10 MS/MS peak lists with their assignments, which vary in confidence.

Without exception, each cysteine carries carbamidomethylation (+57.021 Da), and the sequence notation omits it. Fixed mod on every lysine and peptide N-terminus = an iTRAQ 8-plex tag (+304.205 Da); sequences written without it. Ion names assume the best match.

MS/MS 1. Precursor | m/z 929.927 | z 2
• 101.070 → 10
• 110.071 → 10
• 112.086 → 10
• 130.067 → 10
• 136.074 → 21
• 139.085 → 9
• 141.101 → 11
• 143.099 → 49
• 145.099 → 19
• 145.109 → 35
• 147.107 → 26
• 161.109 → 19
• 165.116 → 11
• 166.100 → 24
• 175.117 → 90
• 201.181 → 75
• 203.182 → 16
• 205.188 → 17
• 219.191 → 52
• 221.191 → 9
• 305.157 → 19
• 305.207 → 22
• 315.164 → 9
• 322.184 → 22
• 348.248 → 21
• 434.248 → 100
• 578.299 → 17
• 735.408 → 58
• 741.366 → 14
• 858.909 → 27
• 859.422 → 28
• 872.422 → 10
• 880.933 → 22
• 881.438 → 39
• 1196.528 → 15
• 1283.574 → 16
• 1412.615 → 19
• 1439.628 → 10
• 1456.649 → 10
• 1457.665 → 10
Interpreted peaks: 175.117 y1 +R | 322.184 y2 +F | 735.408 y6 | 434.248 b1 +E | 578.299 b3 +SG | 741.366 b4 +Y | 305.157 y2-NH3 | 880.933 precursor-H3PO4++ | 315.164 int SNL | 112.086 Imm-R-NH3 | 136.074 Imm-Y | 881.438 precursor-H3PO4++ isotope
Assignment: ESGYTS[Phospho]DSNLVFR
Confidence: 60%
Alternative assignments: ESGYT[Phospho]SDSNLVFR, 35%
The fragments leave the site open.

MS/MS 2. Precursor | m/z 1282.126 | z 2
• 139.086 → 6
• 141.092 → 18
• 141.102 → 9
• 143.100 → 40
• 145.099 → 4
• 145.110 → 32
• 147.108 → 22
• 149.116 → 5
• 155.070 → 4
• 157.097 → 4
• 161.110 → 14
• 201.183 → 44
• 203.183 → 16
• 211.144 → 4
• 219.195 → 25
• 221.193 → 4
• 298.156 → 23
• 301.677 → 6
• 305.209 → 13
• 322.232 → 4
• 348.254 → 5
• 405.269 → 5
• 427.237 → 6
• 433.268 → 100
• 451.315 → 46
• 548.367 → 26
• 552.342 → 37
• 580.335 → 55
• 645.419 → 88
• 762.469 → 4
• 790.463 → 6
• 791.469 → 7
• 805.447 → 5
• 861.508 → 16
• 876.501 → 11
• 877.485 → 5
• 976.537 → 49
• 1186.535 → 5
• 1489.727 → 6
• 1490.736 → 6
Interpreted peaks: 451.315 y1 +K | 548.367 y2 +P | 645.419 y3 +P | 805.447 y4 +C | 433.268 b1 +Q | 580.335 b2 +F | 790.463 b4 +PL | 861.508 b5 +A | 976.537 b6 +D | 1489.727 y11-H3PO4 | 405.269 a1 | 552.342 a2 | 211.144 int PL | 305.209 tag ion | 1490.736 y11-H3PO4 isotope
Assignment: QFPLADPAS[Phospho]NFDACPPK
Confidence: 99%
Alternative assignments: none in contention
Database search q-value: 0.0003

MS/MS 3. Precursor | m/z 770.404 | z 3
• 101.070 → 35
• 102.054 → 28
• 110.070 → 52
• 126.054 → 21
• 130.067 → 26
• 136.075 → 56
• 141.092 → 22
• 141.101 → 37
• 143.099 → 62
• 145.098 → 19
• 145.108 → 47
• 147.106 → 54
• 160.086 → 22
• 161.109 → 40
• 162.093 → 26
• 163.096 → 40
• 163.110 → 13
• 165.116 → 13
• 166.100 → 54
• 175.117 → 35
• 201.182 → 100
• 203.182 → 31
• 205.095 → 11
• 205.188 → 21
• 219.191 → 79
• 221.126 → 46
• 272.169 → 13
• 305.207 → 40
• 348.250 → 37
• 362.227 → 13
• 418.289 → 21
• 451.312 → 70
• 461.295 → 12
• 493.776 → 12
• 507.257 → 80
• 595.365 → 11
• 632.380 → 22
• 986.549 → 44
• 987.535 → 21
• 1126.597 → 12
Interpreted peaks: 451.312 y1 +K | 418.289 b1 +I | 632.380 b3 +VD | 507.257 b6++ +HED | 1126.597 b7 +L | 986.549 y7-H3PO4 | 493.776 y7-H3PO4++ | 101.070 Imm-Q | 102.054 Imm-E | 110.070 Imm-H | 305.207 tag ion
Assignment: IVDHEDLVPPSGS[Phospho]QK
Confidence: 50%
Alternative assignments: IVDHEDLVPPS[Phospho]GSQK, 40%
The fragments leave the site open.

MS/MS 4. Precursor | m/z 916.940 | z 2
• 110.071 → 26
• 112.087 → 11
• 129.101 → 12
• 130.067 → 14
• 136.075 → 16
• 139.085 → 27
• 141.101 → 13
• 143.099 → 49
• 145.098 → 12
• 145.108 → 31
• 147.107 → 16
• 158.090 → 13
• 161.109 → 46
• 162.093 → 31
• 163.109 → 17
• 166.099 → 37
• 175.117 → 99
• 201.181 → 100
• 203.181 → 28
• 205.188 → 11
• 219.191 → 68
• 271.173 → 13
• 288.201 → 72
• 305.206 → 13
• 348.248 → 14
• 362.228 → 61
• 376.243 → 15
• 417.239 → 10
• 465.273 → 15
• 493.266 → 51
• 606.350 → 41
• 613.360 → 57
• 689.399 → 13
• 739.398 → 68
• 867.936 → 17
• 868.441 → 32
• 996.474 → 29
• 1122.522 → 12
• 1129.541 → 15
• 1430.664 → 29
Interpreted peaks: 175.117 y1 +R | 288.201 y2 +L | 417.239 y3 +E | 613.360 y5 +PV | 362.228 b1 +G | 493.266 b2 +M | 606.350 b3 +L | 996.474 b7 | 158.090 y1-NH3 | 271.173 y2-NH3 | 739.398 y7-H3PO4 | 1129.541 y11-H3PO4 | 1122.522 b9-H3PO4 | 465.273 a2 | 867.936 precursor-H3PO4++ | 112.087 Imm-R-NH3 | 305.206 tag ion | 868.441 precursor-H3PO4++ isotope
Assignment: GMLSTSDGS[Phospho]PVELR
Confidence: 99%
Alternative assignments: none in contention

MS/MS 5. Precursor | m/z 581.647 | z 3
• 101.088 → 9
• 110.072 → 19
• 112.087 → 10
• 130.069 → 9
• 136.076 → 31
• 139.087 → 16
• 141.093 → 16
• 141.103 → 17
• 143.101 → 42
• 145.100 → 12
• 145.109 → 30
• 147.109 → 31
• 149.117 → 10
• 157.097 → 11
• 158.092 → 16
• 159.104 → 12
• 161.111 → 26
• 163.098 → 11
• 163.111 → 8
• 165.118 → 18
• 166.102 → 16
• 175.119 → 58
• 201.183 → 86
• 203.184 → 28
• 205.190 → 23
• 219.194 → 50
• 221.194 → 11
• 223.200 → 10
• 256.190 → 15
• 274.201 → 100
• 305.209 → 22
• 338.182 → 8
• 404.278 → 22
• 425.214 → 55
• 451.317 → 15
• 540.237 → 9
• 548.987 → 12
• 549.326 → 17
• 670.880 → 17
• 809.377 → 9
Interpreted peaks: 175.119 y1 +R | 338.182 y2 +Y | 425.214 y3 +S | 540.237 y4 +D | 404.278 b1 +V | 158.092 y1-NH3 | 809.377 y7-H3PO4 | 548.987 precursor-H3PO4+++ | 112.087 Imm-R-NH3 | 136.076 Imm-Y | 549.326 precursor-H3PO4+++ isotope
Assignment: VKSS[Phospho]IDSYR
Confidence: 65%
Alternative assignments: VKS[Phospho]SIDSYR, 35%
The fragments leave the site open.

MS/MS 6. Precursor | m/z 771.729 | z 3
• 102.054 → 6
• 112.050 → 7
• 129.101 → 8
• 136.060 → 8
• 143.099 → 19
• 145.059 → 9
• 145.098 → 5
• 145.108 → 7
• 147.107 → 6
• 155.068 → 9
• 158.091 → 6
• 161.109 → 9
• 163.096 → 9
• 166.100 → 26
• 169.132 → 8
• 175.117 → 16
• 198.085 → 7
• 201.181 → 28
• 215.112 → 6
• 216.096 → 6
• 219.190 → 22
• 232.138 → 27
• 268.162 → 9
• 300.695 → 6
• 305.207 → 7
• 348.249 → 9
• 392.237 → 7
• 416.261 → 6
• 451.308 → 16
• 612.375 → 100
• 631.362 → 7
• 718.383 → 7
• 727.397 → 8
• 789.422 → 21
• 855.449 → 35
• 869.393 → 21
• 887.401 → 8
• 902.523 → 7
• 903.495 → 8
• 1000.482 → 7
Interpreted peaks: 175.117 y1 +R | 232.138 y2 +G | 416.261 y4 +AI | 612.375 y6 +PV | 727.397 y7 +D | 855.449 y9 +GA | 392.237 b1 +S | 887.401 b6 | 1000.482 b7 +I | 158.091 y1-NH3 | 215.112 y2-NH3 | 631.362 b4-H3PO4 | 718.383 b5-H3PO4 | 789.422 b6-H3PO4 | 869.393 b6-H2O | 902.523 b7-H3PO4 | 145.059 int SG | 198.085 int SGA-H2O | 216.096 int SGA | 268.162 int PVA | 305.207 tag ion
Assignment: SVS[Phospho]ASAISGASGVGADPVAIGR
Confidence: 80%
Alternative assignments: SVSAS[Phospho]AISGASGVGADPVAIGR, 5%
The fragments leave the site open.

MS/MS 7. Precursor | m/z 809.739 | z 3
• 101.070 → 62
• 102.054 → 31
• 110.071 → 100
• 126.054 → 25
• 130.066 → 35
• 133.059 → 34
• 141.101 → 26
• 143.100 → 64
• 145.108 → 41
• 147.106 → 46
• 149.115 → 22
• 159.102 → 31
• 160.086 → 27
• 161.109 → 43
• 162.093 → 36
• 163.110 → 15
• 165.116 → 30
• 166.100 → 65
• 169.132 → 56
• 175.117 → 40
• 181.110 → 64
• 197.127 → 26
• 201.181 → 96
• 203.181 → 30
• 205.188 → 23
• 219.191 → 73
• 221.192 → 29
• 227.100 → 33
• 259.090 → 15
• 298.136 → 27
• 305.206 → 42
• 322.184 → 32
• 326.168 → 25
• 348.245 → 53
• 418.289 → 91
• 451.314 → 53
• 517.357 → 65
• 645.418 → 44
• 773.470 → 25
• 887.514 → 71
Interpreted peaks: 133.059 y1 +N | 418.289 b1 +L | 517.357 b2 +V | 645.418 b3 +Q | 773.470 b4 +Q | 887.514 b5 +N | 101.070 Imm-Q | 102.054 Imm-E | 305.206 tag ion
Assignment: LVQQNPVEPEAENLNSGGNN
Confidence: 90%
Alternative assignments: none in contention
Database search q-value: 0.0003

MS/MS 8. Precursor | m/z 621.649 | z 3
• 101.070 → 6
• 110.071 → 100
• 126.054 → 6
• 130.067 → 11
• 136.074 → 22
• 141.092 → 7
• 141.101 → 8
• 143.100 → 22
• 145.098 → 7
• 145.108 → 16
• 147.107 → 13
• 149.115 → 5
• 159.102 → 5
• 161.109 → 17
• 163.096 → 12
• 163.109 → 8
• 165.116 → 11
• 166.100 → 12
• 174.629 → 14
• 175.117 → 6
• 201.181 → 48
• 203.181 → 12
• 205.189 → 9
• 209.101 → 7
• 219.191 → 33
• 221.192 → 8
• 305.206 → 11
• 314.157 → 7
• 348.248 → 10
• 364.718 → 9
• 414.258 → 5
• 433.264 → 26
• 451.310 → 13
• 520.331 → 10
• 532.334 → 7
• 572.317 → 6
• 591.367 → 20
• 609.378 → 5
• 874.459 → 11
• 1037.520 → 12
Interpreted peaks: 451.310 y1 +K | 433.264 b1 +Q | 532.334 b2 +V | 874.459 b8 | 1037.520 b9 +Y | 520.331 y2-H3PO4 | 591.367 y3-H3PO4 | 364.718 y4-H3PO4++ | 209.101 int HA | 101.070 Imm-Q | 110.071 Imm-H | 136.074 Imm-Y
Assignment: QVGGGGGGYHAS[Phospho]K
Confidence: 99%
Alternative assignments: none in contention

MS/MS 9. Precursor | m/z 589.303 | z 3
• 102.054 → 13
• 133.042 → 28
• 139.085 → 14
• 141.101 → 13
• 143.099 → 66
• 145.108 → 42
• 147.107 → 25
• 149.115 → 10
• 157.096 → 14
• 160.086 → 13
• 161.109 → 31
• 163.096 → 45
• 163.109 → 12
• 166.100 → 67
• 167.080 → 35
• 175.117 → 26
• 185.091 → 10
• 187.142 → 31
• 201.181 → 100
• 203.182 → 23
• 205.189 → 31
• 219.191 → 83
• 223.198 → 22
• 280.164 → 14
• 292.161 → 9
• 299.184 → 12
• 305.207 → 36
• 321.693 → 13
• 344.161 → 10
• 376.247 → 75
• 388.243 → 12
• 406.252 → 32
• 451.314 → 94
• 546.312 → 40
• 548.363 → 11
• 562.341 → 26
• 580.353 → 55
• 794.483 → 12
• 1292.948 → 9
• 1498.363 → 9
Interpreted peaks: 451.314 y1 +K | 580.353 y2 +E | 794.483 y4 +TL | 376.247 b1 +A | 562.341 y2-H2O | 546.312 b3-H3PO4 | 102.054 Imm-E | 133.042 Imm-C(cam)
Assignment: ATS[Phospho]PCATLEK
Confidence: 90%
Alternative assignments: AT[Phospho]SPCATLEK, 5%
The fragments leave the site open.
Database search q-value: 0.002

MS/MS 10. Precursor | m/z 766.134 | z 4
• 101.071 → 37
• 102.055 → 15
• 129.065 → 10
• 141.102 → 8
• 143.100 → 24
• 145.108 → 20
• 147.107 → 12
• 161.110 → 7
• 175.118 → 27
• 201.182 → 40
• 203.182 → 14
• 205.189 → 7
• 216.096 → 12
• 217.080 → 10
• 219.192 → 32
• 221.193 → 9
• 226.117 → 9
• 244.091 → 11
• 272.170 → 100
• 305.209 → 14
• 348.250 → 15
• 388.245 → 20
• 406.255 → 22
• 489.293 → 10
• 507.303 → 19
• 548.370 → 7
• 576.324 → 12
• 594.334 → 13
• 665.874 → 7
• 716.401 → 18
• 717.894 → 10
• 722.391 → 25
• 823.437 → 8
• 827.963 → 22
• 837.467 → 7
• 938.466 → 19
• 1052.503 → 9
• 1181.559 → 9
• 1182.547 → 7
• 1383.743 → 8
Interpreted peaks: 175.118 y1 +R | 272.170 y2 +P | 406.255 b1 +T | 507.303 b2 +T | 594.334 b3 +S | 722.391 b4 +Q | 823.437 b5 +T | 938.466 b6 +D | 1052.503 b7 +N | 1181.559 b8 +E | 827.963 y12-H3PO4++ | 489.293 b2-H2O | 576.324 b3-H2O | 216.096 int SQ | 217.080 int TD | 226.117 int QP | 244.091 int NE | 101.071 Imm-Q | 102.055 Imm-E | 305.209 tag ion
Assignment: TTSQTDNEQPQGETAQKRT[Phospho]PR
Confidence: 90%
Alternative assignments: TTSQTDNEQPQGET[Phospho]AQKRTPR, 5%
The fragments leave the site open.

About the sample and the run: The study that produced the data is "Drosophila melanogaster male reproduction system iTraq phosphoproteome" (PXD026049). The analysed material came from Drosophila melanogaster. The study asks how Wolbachia (wMel) infection changes the phosphoproteome of the male reproductive system of Drosophila melanogaster, in relation to spermatogenesis. Male reproductive systems from Wolbachia-infected flies and uninfected (Wolbachia-free) flies were compared in three biological replicates each using iTRAQ labelling and phosphopeptide enrichment. Male reproductive systems (testis, accessory gland, ejaculatory duct and bulb) dissected; proteins extracted, digested, iTRAQ-labelled, phosphopeptides enriched with TiO2; LC-MS/MS on Q Exactive HF. The sample: material: male reproductive system (testis, accessory gland, ejaculatory duct, ejaculatory bulb); extract: TiO2 phosphopeptide enrichment; mixed conditions: Wolbachia wMel-infected and uninfected males, 3 replicates each. The proteins were cleaved with trypsin. Spectra were recorded on Q Exactive HF using HCD fragmentation.